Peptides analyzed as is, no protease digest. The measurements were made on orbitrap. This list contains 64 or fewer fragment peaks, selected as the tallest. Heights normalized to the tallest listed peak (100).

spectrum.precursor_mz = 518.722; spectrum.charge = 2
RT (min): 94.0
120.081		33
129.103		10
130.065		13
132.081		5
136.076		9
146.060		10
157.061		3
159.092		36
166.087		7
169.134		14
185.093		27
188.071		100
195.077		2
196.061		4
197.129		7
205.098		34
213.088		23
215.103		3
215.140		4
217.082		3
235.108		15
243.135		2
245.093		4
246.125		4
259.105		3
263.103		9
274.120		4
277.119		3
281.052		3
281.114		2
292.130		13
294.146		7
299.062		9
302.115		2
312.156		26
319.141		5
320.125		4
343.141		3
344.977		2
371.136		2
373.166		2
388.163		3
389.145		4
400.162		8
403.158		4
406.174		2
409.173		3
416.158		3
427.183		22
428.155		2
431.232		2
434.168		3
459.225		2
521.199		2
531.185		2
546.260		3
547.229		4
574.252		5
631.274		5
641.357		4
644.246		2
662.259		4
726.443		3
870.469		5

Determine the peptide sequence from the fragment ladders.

The precursor sits at m/z 518.722 with charge 2+, so the neutral mass is 1035.429 Da.

y series | from C-terminus | start H2O + H+ (19.018):
y1 205.098: +186.080 = W
y2 292.130: +87.032 = S
y3 406.174: +114.044 = N
From the final y ion to the whole peptide (MH+): 630.26 = an unresolved gap

The b ladder begins at 1.007 (a proton) and is read from the N-terminus:
b2 213.088: +212.081 = a mass that would fit D + P
b3 312.156: +99.068 = V
b4 427.183: +115.027 = D
b5 574.252: +147.069 = F
b6 631.274: +57.022 = G
From the last b ion up to MH+ less water: 387.15 = an unresolved gap

What the steps support is [212.081]VDFGNSW; they leave the rest open.

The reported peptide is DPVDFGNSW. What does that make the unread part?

DP weighs 212.080, for the gap of 212.081.
The whole peptide comes to 1035.430 Da, against 1035.429 measured.

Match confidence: very high, 99%
Assignments:
Imm-F 120.08
Imm-W 159.09
internal PV-28 169.13
a2 185.09
b2-18 195.08
internal PV 197.13
y1 205.10
b2 213.09
internal VD 215.10
internal DF-28 235.11
internal GNS 259.11
internal DF 263.10
y2-18 274.12
y2 292.13
b3-18 294.15
b3 312.16
internal FGN 319.14
internal DFG 320.13
y3-18 388.16
y3-17 389.15
y3 406.17
b4-18 409.17
b4 427.18
internal DFGN 434.17
internal PVDF 459.23
a5 546.26
b5 574.25
b6 631.27